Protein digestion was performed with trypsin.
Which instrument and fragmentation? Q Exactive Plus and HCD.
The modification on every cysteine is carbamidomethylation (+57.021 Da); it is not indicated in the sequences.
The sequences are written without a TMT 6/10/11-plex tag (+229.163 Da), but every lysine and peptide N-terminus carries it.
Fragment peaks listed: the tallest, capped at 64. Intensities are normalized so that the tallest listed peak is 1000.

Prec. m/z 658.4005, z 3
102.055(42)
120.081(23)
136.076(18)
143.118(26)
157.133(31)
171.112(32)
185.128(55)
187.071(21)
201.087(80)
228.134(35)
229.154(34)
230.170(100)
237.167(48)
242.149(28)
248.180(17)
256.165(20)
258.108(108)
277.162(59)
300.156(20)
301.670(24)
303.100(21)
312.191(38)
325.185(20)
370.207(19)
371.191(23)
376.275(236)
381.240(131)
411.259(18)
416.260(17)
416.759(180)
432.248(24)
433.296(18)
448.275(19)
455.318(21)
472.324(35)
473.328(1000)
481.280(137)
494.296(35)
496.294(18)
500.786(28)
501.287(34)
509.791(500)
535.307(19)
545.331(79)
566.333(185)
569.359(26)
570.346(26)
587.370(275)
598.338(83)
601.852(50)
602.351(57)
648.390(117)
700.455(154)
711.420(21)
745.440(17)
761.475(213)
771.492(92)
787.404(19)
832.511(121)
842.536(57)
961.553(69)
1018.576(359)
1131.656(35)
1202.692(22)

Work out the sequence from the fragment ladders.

The precursor, m/z 658.4005 with charge state 3+, has neutral mass 1972.180 Da.

y ladder as read from the C-terminus, with water plus a proton (19.018) as the base:
y1 376.275: +357.257 = K(+229.16)
y2 473.328: +97.053 = P
y3 587.370: +114.042 = N
y4 700.455: +113.085 = L/I
y5 771.492: +71.037 = A
y6 842.536: +71.044 = A
Going from the last y ion to the whole peptide (MH+): 1130.65 = residues not identified by this step

b series (read from the N-terminus; start 1.007, a proton):
b2 448.275: +447.268 = tentatively A + F, after taking off the terminal +229.16, order unknown
b3 535.307: +87.032 = S
b4 648.390: +113.083 = L/I
b5 761.475: +113.085 = L/I
b6 832.511: +71.036 = A
b7 961.553: +129.042 = E
b8 1018.576: +57.023 = G
b9 1131.656: +113.080 = L/I
b10 1202.692: +71.036 = A

The steps fix {447.268}SLLAEGLAALNPK, where a mass stands for residues that they leave open. Mass does not tell L from I, so L stands for either.

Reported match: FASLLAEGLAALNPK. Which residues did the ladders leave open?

447.268 = (tmt)-FA (calculated 447.268)
The peptide's calculated mass is 1972.176 Da.

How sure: almost certain, 99%
Assigned peaks:
| m/z | ion |
|---|---|
| 376.28 | y1 +K |
| 473.33 | y2 +P |
| 237.17 | y2++ |
| 587.37 | y3 +N |
| 700.46 | y4 +L |
| 771.49 | y5 +A |
| 842.54 | y6 +A |
| 448.28 | b2 +FA |
| 535.31 | b3 +S |
| 648.39 | b4 +L |
| 761.48 | b5 +L |
| 832.51 | b6 +A |
| 961.55 | b7 +E |
| 1018.58 | b8 +G |
| 1131.66 | b9 +L |
| 1202.69 | b10 +A |
| 455.32 | y2-H2O |
| 569.36 | y3-H2O |
| 570.35 | y3-NH3 |
| 143.12 | internal GL-CO |
| 157.13 | internal LA-CO |
| 171.11 | internal GL |
| 185.13 | internal LA |
| 187.07 | internal EG |
| 201.09 | internal AE |
| 228.13 | internal LN |
| 242.15 | internal GLA |
| 256.17 | internal LAA |
| 258.11 | internal AEG |
| 300.16 | internal EGL |
| 325.19 | internal LNP |
| 370.21 | internal AALN |
| 371.19 | internal LAEG |
| 102.06 | imm(E) |
| 120.08 | imm(F) |
| 230.17 | cleaved tag |